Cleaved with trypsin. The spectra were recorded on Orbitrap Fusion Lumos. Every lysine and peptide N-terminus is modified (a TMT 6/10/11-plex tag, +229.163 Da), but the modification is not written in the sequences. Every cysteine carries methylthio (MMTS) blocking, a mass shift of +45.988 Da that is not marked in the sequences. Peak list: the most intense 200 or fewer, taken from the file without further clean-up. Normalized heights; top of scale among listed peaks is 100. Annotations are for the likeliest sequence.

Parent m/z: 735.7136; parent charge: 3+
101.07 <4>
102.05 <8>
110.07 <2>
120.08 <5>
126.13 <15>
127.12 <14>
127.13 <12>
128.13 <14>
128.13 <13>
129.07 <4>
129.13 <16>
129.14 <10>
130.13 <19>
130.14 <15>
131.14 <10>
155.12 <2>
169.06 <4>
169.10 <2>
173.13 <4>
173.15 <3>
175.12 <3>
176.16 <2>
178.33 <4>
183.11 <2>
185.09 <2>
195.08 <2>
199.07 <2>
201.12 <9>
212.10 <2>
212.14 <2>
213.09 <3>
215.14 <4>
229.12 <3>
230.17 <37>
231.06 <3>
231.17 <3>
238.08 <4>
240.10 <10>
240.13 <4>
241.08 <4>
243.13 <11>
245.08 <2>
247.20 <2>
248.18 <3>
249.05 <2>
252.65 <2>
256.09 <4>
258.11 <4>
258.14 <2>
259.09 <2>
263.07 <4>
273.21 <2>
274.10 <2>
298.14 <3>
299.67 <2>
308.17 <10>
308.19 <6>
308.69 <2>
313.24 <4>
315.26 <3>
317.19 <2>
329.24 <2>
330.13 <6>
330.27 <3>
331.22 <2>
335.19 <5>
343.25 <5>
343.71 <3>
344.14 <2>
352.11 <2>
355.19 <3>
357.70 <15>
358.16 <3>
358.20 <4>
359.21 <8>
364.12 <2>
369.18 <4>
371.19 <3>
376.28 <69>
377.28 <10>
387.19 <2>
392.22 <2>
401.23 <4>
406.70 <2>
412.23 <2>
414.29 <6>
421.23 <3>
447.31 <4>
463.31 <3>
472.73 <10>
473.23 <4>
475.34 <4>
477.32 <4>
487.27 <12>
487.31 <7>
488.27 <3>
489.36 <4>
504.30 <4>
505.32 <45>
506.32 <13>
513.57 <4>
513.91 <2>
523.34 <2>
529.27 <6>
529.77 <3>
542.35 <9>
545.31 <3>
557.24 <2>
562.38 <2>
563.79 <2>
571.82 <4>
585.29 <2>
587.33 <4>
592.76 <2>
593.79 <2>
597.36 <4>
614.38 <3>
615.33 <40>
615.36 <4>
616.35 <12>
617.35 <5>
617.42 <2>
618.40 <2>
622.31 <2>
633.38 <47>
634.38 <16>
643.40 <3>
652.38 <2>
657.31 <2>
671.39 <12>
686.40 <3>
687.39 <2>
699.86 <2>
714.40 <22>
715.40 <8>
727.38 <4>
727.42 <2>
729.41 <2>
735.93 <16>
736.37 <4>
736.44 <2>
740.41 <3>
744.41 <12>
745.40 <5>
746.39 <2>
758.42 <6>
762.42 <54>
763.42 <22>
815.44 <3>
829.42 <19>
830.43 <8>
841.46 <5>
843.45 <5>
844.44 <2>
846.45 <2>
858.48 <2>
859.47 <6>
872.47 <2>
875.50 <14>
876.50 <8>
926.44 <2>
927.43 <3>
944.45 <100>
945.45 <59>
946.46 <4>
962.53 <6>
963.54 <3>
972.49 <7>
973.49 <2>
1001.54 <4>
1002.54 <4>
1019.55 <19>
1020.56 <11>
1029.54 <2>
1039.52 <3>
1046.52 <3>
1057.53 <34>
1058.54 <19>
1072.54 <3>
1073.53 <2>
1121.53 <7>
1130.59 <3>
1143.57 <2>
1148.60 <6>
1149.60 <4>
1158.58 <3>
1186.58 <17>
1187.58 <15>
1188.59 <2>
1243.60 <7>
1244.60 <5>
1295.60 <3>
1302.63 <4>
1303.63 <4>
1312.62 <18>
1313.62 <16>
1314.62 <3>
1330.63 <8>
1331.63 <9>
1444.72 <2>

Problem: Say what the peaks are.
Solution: 101.07 (Q immonium), 102.05 (E immonium), 126.13 (reporter ion), 127.12 (reporter ion), 127.13 (reporter ion), 128.13 (reporter ion), 128.13 (reporter ion), 129.13 (reporter ion), 129.14 (reporter ion), 130.13 (reporter ion), 130.14 (reporter ion), 131.14 (reporter ion), 173.13 (SL-CO internal), 183.11 (SL-H2O internal), 201.12 (SL internal), 215.14 (LE-CO internal), 229.12 (DL internal), 230.17 (whole tag), 231.06 (DD internal), 231.17 (whole tag iso1), 240.10 (EQ-H2O internal), 240.13 (GSL-H2O internal), 243.13 (LE internal), 256.09 (EGS-H2O internal), 258.11 (EQ internal), 258.14 (GSL internal), 274.10 (EGS internal), 308.19 (y3-H2O(2+)), 308.69 (y3-H2O(2+) iso1), 317.19 (y3(2+)), 330.13 (VDD internal), 331.22 (a1), 344.14 (DDL internal), 358.16 (DLE internal), 359.21 (b1), 371.19 (LEQ internal), 376.28 (y1), 377.28 (y1 iso1), 387.19 (LEGS internal), 487.27 (b2), 487.31 (y2-H2O), 488.27 (b2 iso1), 505.32 (y2), 506.32 (y2 iso1), 587.33 (a3), 615.33 (b3), 615.36 (y3-H2O), 616.35 (y3-NH3), 617.35 (y3-NH3 iso1), 633.38 (y3), 634.38 (y3 iso1), 686.40 (a4), 714.40 (b4), 715.40 (b4 iso1), 744.41 (y4-H2O), 762.42 (y4), 763.42 (y4 iso1), 829.42 (b5), 830.43 (b5 iso1), 858.48 (y5-NH3), 875.50 (y5), 876.50 (y5 iso1), 926.44 (b6-H2O), 927.43 (b6-NH3), 944.45 (b6), 945.45 (b6 iso1), 946.46 (b6 iso2), 962.53 (y6), 963.54 (y6 iso1), 1001.54 (y7-H2O), 1002.54 (y7-H2O iso1), 1019.55 (y7), 1020.56 (y7 iso1), 1029.54 (a7), 1039.52 (b7-H2O), 1057.53 (b7), 1058.54 (b7 iso1), 1130.59 (y8-H2O), 1148.60 (y8), 1149.60 (y8 iso1), 1158.58 (a8), 1186.58 (b8), 1187.58 (b8 iso1), 1188.59 (b8 iso2), 1243.60 (b9), 1244.60 (b9 iso1), 1302.63 (a10), 1303.63 (a10 iso1), 1312.62 (b10-H2O), 1313.62 (b10-H2O iso1), 1314.62 (b10-H2O iso2), 1330.63 (b10), 1331.63 (b10 iso1)

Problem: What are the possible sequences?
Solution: EQQVDDLEGSLEQEK
Estimated probability: 99%

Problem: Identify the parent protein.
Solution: Myosin-2 (Myh2, G3UW82), residues 1035 to 1049 (other genes whose proteins hold it: 5).

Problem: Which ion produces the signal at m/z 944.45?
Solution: That peak, m/z 944.45, is b6: the first 6 residues (EQQVDD), charge 1+.